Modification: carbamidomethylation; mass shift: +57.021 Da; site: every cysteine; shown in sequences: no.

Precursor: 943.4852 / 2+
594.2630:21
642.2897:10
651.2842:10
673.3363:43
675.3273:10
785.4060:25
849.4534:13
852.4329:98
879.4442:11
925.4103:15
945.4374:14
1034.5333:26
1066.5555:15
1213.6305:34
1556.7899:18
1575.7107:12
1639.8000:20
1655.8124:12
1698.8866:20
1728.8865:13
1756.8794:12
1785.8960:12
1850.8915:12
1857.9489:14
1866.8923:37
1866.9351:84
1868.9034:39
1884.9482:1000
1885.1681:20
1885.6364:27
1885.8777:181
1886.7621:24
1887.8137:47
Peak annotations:
mz,ion
642.2897,y6
852.4329,y8 +PL
1066.5555,y10 +TI
1213.6305,y11 +F
785.4060,y14^2 +DQI
849.4534,y15^2 +K
673.3363,b6
1034.5333,b9 +FTI
Top hit: GMKDQIFTIPLSHGEGR
Reliability: fairly confident, 90%
Alternatives: none
Formula: C82H132N24O25S; Calculated monoisotopic mass: 1884.9516 Da; Explained intensity: 14%; Cleavages seen: 6 of 16

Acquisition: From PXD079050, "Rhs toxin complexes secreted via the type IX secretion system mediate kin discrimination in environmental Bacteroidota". The sample was taken from Chryseobacterium nematophagum. Conditions of this sample: material: culture supernatant (secreted proteins); time: overnight culture; extract: TCA precipitation. The sample was digested using trypsin. Instrument = timsTOF HT.